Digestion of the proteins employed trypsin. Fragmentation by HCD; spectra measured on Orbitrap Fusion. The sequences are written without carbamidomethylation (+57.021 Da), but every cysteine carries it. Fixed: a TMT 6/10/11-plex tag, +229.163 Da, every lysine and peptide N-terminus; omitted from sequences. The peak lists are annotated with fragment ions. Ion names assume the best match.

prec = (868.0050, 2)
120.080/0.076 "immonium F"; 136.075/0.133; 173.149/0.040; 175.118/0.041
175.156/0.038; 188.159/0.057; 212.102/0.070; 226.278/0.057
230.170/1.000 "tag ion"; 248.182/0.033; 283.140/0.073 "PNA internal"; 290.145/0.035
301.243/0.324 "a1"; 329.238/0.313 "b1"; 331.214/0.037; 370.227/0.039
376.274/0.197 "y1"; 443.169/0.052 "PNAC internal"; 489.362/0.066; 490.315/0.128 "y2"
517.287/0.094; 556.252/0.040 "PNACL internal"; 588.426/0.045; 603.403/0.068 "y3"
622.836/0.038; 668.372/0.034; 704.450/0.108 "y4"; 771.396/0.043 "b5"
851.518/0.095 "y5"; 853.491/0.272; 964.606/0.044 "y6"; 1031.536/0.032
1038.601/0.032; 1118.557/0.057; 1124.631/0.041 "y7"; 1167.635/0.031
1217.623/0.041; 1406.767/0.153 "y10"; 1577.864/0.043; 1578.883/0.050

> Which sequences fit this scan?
{"VPNACLFTINK": "99%"}